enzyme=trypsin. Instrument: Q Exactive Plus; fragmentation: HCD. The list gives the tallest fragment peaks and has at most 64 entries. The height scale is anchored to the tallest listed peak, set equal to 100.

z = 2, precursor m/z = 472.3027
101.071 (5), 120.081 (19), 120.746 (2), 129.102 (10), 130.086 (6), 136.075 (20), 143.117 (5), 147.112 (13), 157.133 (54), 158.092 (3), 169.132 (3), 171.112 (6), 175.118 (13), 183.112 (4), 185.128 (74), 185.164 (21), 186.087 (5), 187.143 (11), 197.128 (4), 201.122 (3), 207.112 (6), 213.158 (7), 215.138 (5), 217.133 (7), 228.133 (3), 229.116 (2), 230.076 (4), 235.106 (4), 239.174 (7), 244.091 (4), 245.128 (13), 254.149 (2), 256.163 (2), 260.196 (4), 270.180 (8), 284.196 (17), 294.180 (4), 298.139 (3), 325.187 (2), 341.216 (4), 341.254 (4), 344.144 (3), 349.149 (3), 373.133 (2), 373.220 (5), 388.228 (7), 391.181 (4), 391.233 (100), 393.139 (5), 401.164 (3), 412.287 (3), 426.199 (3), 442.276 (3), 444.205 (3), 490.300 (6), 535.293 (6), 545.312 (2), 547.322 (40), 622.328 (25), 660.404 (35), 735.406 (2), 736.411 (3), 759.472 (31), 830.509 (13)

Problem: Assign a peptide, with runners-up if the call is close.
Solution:
#1 LAVIGVPFK (prob. 99%)

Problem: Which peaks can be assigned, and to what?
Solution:
F immonium	120.081
y1-H2O	129.102
y1-NH3	130.086
int(AV-CO)	143.117
y1	147.112
a2	157.133
int(VP-CO)	169.132
int(AV)	171.112
b2	185.128
int(VI-CO)	185.164
int(VP)	197.128
int(VI)	213.158
int(PF-CO)	217.133
int(PF)	245.128
int(GVP)	254.149
int(VIG)	270.180
b3	284.196
y2	294.180
int(AVIG)	341.216
y3-H2O	373.220
y3	391.233
y4	490.300
y5	547.322
y6	660.404
y7	759.472
y8	830.509

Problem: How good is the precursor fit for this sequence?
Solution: The computed m/z is 472.3024; the error is therefore +0.6 ppm.